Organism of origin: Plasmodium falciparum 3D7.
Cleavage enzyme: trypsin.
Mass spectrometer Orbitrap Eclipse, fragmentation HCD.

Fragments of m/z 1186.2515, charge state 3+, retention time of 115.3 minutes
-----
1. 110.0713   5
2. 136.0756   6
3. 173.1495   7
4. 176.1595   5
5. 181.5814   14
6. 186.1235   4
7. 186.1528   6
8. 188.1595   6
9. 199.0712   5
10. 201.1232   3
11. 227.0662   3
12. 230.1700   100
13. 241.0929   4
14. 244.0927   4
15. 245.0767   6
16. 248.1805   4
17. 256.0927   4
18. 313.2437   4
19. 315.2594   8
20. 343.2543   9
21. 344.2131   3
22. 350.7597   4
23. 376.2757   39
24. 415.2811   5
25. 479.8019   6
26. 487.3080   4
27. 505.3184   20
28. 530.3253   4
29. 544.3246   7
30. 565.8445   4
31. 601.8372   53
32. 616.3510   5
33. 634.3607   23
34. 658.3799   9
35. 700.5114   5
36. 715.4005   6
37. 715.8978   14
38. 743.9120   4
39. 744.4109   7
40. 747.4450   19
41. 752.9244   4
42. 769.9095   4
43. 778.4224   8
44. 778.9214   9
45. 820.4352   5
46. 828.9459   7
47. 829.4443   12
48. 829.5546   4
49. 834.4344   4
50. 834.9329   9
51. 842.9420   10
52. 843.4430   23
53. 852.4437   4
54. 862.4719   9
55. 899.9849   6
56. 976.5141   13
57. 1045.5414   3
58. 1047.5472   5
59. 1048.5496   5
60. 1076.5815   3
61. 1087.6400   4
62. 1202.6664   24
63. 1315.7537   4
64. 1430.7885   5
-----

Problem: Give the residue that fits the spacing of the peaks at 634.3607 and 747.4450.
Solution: It works out to 113.0843, which fits leucine or isoleucine (L/I) (residue mass 113.0841).

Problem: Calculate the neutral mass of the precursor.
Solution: It is 3555.733 Da, since (m/z − 1.00728) × 3 gives that value.

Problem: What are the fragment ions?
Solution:
376.2757: y1+ +K(+229.16)
505.3184: y2+ +E
634.3607: y3+ +E
747.4450: y4+ +I
862.4719: y5+ +D
976.5141: y6+ +N
343.2543: b1+ +(+229.16)-I
700.5114: b2+ +K(+229.16)
350.7597: b2++
829.5546: b3+ +E
415.2811: b3++
479.8019: b4++ +E
1087.6400: b5+ +E
544.3246: b5++
1202.6664: b6+ +D
601.8372: b6++
1315.7537: b7+ +I
658.3799: b7++
715.4005: b8++ +N
743.9120: b9++ +G
487.3080: y2-H2O+
616.3510: y3-H2O+
778.4224: b10-H3PO4++
842.9420: b11-H3PO4++
315.2594: a1+
227.0662: int. ED-H2O
244.0927: int. EN
245.0767: int. ED
230.1700: whole tag
778.9214: b10-H3PO4++ isotope

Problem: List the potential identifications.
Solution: (+229.16)-IK(+229.16)EEEDINGS(+79.97)EIVEDENVNDIEEK(+229.16)
Estimated probability: 0.99
Close rivals: none

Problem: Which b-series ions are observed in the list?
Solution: b1, b2, b3, b4, b5, b6, b7, b8 and b9.

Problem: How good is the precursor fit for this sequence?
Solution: Using the theoretical m/z of 1186.2515, one obtains an error of 0.0 ppm.

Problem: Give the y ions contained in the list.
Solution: y1, y2, y3, y4, y5 and y6.